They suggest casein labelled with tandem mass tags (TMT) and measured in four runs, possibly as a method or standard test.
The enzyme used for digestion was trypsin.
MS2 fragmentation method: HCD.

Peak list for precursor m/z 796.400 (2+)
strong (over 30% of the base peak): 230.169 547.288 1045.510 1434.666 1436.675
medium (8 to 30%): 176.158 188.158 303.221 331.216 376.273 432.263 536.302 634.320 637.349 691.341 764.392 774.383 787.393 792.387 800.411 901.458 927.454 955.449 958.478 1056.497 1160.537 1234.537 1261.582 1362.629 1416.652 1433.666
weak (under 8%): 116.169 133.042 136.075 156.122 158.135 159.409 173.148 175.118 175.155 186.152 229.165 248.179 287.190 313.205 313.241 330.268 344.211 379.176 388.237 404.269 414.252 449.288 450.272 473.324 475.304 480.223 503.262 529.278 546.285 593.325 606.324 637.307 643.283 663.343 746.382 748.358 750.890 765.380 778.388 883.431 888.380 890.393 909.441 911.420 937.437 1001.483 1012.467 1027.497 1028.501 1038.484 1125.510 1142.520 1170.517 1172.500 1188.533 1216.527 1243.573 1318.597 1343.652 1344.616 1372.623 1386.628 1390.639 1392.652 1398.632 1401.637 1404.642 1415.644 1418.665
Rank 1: [+229.1629]-TTDSGTYTC[+57.0215]K[+229.1629] (99%)
Modifications: a TMT 6/10/11-plex tag on the N-terminus, carbamidomethylation on C9 and a TMT 6/10/11-plex tag on K10
Formula: C61[13C]8H112N14[15N]2O24S
Cleavages seen: 9 of 9
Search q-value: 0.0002
Order not fixed by the main ion series: none
Assignments: {"imm(C(cam))": 133.042, "imm(Y)": 136.075, "intact tag": 230.169, "a1": 303.221, "b1": 331.216, "y1": 376.273, "a2": 404.269, "b2-H2O": 414.252, "b2": 432.263, "b3-H2O": 529.278, "y2": 536.302, "b3": 547.288, "a4": 606.324, "b4": 634.320, "y3": 637.349, "a5": 663.343, "b5": 691.341, "a6": 764.392, "b6-H2O": 774.383, "parent-H2O++": 787.393, "b6": 792.387, "y4": 800.411, "y5": 901.458, "a7": 927.454, "b7-H2O": 937.437, "b7": 955.449, "y6": 958.478, "y7-H2O": 1027.497, "a8": 1028.501, "b8-H2O": 1038.484, "y7": 1045.510, "b8": 1056.497, "y8-H2O": 1142.520, "y8": 1160.537, "a9": 1188.533, "b9": 1216.527, "y9-H2O": 1243.573, "y9": 1261.582}